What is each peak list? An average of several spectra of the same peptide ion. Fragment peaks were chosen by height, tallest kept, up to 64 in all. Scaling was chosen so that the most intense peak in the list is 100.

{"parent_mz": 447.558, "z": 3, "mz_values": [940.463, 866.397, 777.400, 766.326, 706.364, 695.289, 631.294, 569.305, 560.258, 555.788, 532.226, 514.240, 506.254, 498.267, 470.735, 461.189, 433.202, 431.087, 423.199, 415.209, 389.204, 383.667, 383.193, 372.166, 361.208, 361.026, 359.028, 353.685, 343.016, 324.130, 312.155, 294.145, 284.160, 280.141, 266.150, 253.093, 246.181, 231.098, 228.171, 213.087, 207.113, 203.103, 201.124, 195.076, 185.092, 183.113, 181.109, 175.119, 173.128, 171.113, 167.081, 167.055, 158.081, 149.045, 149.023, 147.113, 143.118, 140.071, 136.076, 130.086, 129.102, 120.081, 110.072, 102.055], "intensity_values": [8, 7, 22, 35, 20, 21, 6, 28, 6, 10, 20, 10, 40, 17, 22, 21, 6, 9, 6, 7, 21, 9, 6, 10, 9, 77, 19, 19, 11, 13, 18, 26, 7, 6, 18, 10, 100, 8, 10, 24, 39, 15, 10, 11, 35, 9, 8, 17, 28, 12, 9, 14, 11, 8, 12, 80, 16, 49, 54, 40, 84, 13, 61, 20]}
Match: ETVAYAHAHDVK
Chance of being right: 0.99
Modifications: none; Theoretical neutral mass: 1339.6521 Da; Share of listed intensity explained: 63%; Backbone bonds with an ion: 10 of 11; Protein match: 3-dehydroquinate dehydratase (aroD, P05194)
Peak identities: y1 147.113; y2 246.181; y3 361.208; y3^2+ 181.109; y4 498.267; y5 569.305; y6 706.364; y6^2+ 353.685; y7 777.400; y7^2+ 389.204; y8 940.463; y8^2+ 470.735; y9^2+ 506.254; y10^2+ 555.788; b2 231.098; y1-H2O 129.102; y1-NH3 130.086; y2-H2O 228.171; b2-H2O 213.087; b3-H2O 312.155; b4-H2O 383.193; a1 102.055; a2 203.103; int(VA-CO) 143.118; int(VA) 171.113; int(TV-CO) 173.128; int(TV-H2O) 183.113; int(TV) 201.124; int(HD) 253.093; int(AHA) 280.141; int(AHD) 324.130; int(YAH) 372.166; int(AHDV) 423.199; int(HAHD) 461.189; immonium H 110.072; immonium Y 136.076

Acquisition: The sample analysed here came from Escherichia coli. Frag. method: HCD.